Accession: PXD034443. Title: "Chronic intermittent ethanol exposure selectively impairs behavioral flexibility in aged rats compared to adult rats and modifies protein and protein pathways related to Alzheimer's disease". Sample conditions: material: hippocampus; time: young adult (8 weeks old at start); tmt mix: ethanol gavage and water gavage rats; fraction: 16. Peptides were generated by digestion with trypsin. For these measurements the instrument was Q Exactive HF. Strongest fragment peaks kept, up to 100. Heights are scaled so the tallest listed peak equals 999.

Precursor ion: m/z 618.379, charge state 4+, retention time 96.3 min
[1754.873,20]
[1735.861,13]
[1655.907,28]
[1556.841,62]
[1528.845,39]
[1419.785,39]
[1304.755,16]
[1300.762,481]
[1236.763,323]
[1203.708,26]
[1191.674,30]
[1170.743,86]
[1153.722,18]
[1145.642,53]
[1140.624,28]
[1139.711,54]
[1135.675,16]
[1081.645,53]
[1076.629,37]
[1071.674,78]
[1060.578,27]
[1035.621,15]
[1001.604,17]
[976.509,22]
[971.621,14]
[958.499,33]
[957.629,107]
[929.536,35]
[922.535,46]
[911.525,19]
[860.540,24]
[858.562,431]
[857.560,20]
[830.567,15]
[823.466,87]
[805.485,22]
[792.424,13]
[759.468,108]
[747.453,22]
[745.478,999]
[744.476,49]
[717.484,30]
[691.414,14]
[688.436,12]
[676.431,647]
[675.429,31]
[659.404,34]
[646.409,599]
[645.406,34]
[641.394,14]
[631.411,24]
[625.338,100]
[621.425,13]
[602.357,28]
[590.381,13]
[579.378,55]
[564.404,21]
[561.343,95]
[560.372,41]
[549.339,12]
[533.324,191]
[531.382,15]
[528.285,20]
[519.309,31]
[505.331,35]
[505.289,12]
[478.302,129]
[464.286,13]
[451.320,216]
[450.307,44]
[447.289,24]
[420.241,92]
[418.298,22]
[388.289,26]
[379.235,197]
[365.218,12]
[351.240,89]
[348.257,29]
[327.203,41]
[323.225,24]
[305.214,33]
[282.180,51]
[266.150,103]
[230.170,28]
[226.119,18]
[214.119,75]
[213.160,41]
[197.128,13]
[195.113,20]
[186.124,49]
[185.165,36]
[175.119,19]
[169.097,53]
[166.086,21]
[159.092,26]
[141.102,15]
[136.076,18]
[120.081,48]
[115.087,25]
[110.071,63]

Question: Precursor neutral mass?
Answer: First m/z − 1.00728, then × 4: 2469.487 Da.

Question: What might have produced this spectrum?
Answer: (+304.21)-DIIVIVNVPPAIVM(+15.99)PQK(+304.21), 99%

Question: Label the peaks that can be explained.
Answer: 141.102 internal PA-CO, 169.097 internal PA, 185.165 internal IV-CO, 186.124 internal VN-CO, 195.113 internal PP, 197.128 internal VP, 213.160 internal IV, 214.119 internal VN, 226.119 internal PQ, 266.150 internal PPA, 282.180 internal PAI, 305.214 intact tag, 327.203 internal IVN, 365.218 internal VPPA, 379.235 internal PPAI, 420.241 b1, 451.320 y1, 478.302 internal PPAIV, 505.331 a2, 528.285 internal PAIVM(+15.99), 533.324 b2, 579.378 y2, 602.357 y8++, 625.338 internal PPAIVM(+15.99), 646.409 b3, 659.404 y3-NH3, 676.431 y3, 717.484 a4, 745.478 b4, 759.468 y4-CH4SO, 823.466 y4, 830.567 a5, 858.562 b5, 922.535 y5, 957.629 b6, 971.621 y6-CH4SO, 1035.621 y6, 1071.674 b7, 1139.711 y8-CH4SO, 1153.722 b8-NH3, 1170.743 b8, 1203.708 y8, 1236.763 y9-CH4SO, 1300.762 y9

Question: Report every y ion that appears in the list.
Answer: y1, y2, y3, y4, y5, y6, y8 and y9.

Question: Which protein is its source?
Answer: Neural cell adhesion molecule 2 (Ncam2, Q6RKB3), residues 200 to 216.